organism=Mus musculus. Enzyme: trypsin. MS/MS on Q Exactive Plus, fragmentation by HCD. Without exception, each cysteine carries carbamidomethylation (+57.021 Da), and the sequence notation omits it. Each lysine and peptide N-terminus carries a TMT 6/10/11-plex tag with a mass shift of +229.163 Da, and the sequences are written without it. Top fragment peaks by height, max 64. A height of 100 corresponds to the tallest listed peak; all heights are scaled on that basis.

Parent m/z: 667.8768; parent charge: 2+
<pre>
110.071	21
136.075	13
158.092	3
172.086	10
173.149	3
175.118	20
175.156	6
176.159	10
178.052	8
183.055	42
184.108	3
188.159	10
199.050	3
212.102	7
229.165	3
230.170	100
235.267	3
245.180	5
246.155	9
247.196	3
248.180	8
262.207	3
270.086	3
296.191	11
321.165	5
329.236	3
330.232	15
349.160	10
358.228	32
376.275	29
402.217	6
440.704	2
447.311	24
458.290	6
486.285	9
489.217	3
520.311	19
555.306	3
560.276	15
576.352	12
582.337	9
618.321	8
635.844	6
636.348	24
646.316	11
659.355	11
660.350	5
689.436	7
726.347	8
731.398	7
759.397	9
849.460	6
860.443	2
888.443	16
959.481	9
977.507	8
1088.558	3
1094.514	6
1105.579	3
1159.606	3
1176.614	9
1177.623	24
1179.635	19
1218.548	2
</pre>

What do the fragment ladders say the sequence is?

Precursor m/z = 667.8768, charge = 2+, neutral mass = 1333.739 Da.

We read the y series from the C-terminus, starting from water plus a proton (19.018):
y1 376.275: +357.257 = K(+229.16)
y2 447.311: +71.036 = A
y3 576.352: +129.041 = E
y4 689.436: +113.084 = L/I
y5 849.460: +160.024 = C(+57.02)
From the last y ion to the intact peptide (MH+): 485.29 = a mass that would fit Q + Q, after taking off the terminal +229.16

Reading from the N-terminal end, the b series starts at a proton (1.007):
b1 358.228: +357.221 = Q with the terminal +229.16
b2 486.285: +128.057 = Q
b3 646.316: +160.031 = C(+57.02)
b4 759.397: +113.081 = L/I
b5 888.443: +129.046 = E
b6 959.481: +71.038 = A
From: last b ion; to: whole peptide (MH+ - H2O); difference: 357.25 = K(+229.16)

The matched peptide is QQCLEAK, calculated mass 1333.743 Da. The masses do not tell L from I, so that choice is not read from the ladders.

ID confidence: confident
Fragment assignments: y1 (376.275), y2 (447.311), y3 (576.352), y4 (689.436), y5 (849.460), b1 (358.228), b2 (486.285), b3 (646.316), b4 (759.397), b5 (888.443), b6 (959.481), a1 (330.232), a2 (458.290), a3 (618.321), a5 (860.443), whole tag (230.170)